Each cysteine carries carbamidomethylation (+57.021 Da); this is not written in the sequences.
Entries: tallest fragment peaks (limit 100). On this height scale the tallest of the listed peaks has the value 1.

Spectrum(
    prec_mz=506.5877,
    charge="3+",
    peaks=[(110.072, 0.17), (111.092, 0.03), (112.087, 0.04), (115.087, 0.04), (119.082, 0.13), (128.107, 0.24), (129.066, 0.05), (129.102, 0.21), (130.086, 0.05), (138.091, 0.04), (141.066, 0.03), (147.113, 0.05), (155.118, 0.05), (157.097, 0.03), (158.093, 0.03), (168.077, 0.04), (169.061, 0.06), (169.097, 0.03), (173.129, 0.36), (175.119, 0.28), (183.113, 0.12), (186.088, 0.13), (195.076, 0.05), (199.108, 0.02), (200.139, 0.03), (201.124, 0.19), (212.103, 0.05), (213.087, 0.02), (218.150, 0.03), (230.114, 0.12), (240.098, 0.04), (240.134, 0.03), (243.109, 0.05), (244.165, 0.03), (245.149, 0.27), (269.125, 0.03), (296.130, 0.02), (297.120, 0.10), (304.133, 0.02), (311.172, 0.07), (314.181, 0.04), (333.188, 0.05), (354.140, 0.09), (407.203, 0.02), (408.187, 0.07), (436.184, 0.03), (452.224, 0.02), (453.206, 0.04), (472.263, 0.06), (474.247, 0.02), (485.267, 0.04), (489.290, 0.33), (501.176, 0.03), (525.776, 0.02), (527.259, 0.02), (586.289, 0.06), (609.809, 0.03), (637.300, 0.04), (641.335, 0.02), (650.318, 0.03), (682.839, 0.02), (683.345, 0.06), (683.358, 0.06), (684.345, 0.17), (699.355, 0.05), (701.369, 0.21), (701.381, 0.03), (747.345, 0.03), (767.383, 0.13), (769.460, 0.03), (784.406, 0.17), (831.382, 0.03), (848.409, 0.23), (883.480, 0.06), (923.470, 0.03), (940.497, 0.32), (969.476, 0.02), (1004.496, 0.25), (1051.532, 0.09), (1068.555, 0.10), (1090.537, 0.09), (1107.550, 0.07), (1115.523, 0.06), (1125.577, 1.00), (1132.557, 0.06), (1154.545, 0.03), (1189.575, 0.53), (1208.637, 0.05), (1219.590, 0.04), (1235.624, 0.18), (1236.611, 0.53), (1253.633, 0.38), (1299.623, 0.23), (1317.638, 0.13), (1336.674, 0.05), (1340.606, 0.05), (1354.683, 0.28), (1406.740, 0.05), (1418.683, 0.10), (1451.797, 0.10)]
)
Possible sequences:
- VTQGQGVM(+15.99)PDGTRR - 0.99
Modifications: oxidation on M8
Monoisotopic mass: 1516.7416 Da
Error: -0.2 ppm
Backbone bonds with an ion: 9 of 13
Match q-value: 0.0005
Neutral mass: 1516.741 Da
Order taken from the database: G6-V7, P9-D10, G11-R13
Ions assigned:
- 112.087: immonium R-NH3
- 158.093: y1-NH3
- 173.129: a2
- 175.119: y1
- 183.113: b2-H2O
- 201.124: b2
- 243.109: internal GQG
- 245.149: y4^2
- 304.133: internal GVM(+15.99)
- 311.172: b3-H2O
- 472.263: y4-NH3
- 489.290: y4
- 527.259: internal PDGTR
- 586.289: y11-H2O^2
- 650.318: y12-H2O^2
- 683.358: y6-H2O
- 684.345: y6-NH3
- 701.369: y6
- 784.406: y7-CH4SO
- 831.382: y7-NH3
- 848.409: y7
- 883.480: y8-CH4SO
- 940.497: y9-CH4SO
- 1004.496: y9
- 1068.555: y10-CH4SO
- 1115.523: y10-NH3
- 1125.577: y11-CH4SO
- 1132.557: y10
- 1189.575: y11
- 1253.633: y12-CH4SO
- 1299.623: y12-H2O
- 1317.638: y12
- 1354.683: y13-CH4SO
- 1418.683: y13

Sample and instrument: Species in the dataset: Spodoptera frugiperda and Trichoplusia ni. Recorded for this sample: strain: Sf21; material: cells; extract: tryptic peptides, high pH reversed-phase prefractionated; method: MaxQuant Andromeda peak list, HCD FTMS. Digestion of the proteins employed trypsin. The software merged each recognised isotope cluster into one peak at charge 1.